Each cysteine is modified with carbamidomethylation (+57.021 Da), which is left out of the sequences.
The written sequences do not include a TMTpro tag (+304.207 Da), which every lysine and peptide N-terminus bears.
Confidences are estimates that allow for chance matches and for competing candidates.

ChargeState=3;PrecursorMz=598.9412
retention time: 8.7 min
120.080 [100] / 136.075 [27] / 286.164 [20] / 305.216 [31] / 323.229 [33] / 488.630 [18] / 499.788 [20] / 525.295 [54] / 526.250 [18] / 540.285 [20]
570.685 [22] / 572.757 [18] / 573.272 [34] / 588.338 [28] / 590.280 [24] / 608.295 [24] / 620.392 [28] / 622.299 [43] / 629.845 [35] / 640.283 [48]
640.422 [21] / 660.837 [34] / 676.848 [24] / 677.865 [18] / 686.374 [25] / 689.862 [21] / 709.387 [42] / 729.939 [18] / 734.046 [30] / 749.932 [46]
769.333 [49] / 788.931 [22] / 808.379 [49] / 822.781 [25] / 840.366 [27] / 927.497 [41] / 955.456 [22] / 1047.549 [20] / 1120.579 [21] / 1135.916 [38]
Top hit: DSDWFAENYMGR - near certain, 99%
Modifications: only the fixed ones
Elemental formula: C73[13C]7H112N18[15N]2O25S
Calculated mass: 1793.8004 Da
Precursor error: +0.8 ppm
Cleavages seen: 6 of 11
Protein: Trifunctional enzyme subunit beta, mitochondrial (HADHB, P55084)
Protein positions: 394-405
Neutral mass: 1793.802 Da
Fragment annotation: 526.250 [y4]; 640.283 [y5]; 769.333 [y6]; 840.366 [y7]; 622.299 [b3]; 808.379 [b4]; 955.456 [b5]; 120.080 [imm(F)]; 136.075 [imm(Y)]; 305.216 [cleaved tag]

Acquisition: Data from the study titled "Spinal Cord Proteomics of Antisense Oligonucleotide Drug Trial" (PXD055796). Taxon: Homo sapiens. Digestion protease: trypsin. The measurements used Orbitrap Astral as the mass spectrometer and HCD for fragmentation.